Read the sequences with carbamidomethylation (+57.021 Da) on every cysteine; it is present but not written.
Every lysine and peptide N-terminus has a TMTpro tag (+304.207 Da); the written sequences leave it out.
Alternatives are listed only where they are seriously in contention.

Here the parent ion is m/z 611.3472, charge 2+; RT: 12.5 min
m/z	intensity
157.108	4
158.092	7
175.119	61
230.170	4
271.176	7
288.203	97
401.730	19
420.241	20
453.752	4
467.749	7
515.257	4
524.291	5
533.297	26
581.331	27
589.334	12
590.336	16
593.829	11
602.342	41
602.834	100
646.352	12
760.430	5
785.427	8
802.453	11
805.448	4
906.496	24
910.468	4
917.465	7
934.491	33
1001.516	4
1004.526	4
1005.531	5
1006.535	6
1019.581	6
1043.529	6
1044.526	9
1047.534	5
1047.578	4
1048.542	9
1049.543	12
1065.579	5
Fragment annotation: {"y1 +R": 175.119, "y2 +L": 288.203, "y5 +TQE": 646.352, "y6 +R": 802.453, "y6^2": 401.730, "b1 +D": 420.241, "b4 +RTQ": 805.448, "b5 +E": 934.491, "b5^2": 467.749, "b6 +L": 1047.578, "b6^2": 524.291, "y1-H2O": 157.108, "y1-NH3": 158.092, "y2-NH3": 271.176, "y6-NH3": 785.427, "b5-NH3": 917.465, "a5": 906.496, "a6": 1019.581, "precursor-H2O^2": 602.342, "precursor-NH3^2": 602.834, "internal-RTQE": 515.257}
Suggested sequence: DRTQELR
Match confidence: 95%
Modified residues: only the fixed ones
Cleavages seen: 5 of 6

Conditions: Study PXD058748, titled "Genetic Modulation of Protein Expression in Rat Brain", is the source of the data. Source organism: Rattus norvegicus. Sample conditions: material: whole brain. Proteins were digested with trypsin. Which instrument and fragmentation? Orbitrap Fusion and HCD.